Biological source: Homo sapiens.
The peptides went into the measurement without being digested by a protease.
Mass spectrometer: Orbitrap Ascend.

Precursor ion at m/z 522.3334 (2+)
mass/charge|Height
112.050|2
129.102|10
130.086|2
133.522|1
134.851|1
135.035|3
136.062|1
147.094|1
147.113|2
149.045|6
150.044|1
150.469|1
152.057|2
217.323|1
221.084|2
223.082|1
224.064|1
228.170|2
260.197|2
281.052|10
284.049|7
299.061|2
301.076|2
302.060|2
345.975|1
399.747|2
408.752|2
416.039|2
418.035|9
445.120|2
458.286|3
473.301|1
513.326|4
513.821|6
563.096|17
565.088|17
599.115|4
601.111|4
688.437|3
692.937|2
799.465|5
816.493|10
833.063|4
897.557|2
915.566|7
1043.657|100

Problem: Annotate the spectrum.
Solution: y1 (147.113), y2 (260.197), y4 (473.301), y6 (688.437), y7 (816.493), y7(2+) (408.752), y8 (915.566), y8(2+) (458.286), b2 (228.170), b8 (897.557), y1-18 (129.102), y1-17 (130.086), y7-17 (799.465), y7-18(2+) (399.747), precursor-18(2+) (513.326), precursor-17(2+) (513.821), precursor (1043.657)

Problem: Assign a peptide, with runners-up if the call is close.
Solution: KVQSKVNLK
Confidence in the match: secure
Other contenders: none close